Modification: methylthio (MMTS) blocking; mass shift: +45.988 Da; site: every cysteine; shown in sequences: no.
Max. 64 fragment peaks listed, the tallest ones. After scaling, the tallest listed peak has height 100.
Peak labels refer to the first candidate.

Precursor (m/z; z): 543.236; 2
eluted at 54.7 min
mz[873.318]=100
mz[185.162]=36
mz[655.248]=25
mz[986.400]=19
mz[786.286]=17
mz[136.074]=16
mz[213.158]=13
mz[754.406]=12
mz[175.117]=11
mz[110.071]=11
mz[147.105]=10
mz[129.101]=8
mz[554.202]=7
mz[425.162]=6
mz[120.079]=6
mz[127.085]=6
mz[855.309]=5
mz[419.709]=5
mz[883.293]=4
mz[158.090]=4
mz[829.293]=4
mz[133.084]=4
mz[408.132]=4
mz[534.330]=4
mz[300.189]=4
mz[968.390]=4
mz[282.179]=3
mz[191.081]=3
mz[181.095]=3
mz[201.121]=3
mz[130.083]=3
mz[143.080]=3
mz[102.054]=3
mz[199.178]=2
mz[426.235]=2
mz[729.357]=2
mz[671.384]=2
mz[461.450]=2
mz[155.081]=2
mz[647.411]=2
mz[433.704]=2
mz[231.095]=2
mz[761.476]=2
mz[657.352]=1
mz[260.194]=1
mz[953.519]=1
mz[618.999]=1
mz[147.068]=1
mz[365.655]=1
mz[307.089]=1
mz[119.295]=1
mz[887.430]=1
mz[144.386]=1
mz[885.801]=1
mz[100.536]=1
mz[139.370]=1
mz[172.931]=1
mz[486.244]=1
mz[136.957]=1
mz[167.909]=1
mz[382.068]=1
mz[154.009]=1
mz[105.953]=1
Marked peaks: 175.117 -> y1 +R; 425.162 -> y3 +TC; 554.202 -> y4 +E; 655.248 -> y5 +T; 786.286 -> y6 +M; 873.318 -> y7 +S; 986.400 -> y8 +L; 213.158 -> b2 +VL; 300.189 -> b3 +S; 158.090 -> y1-NH3; 307.089 -> y2-NH3; 408.132 -> y3-NH3; 855.309 -> y7-H2O; 968.390 -> y8-H2O; 282.179 -> b3-H2O; 185.162 -> a2; 201.121 -> LS internal; 231.095 -> TE internal; 102.054 -> imm. E
Leading candidate: VLSMTETCR (99%)
Bond coverage: 7 of 8 | Observed mass: 1084.457 Da | Stretches of unproven order: T7-C8

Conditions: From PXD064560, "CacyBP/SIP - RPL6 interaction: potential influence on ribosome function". The sample was prepared from Mus musculus. NB2a cells transfected with 3xFLAG-CacyBP/SIP or empty vector; lysates immunoprecipitated on anti-FLAG M2 agarose, washed, and beads digested; nanoLC-MS/MS on Evosep One–Orbitrap Exploris 480 or nanoAcquity–Orbitrap Velos. Experimental condition: strain: NB2a neuroblastoma cell line; material: cell lysate. The peptides result from digestion with trypsin.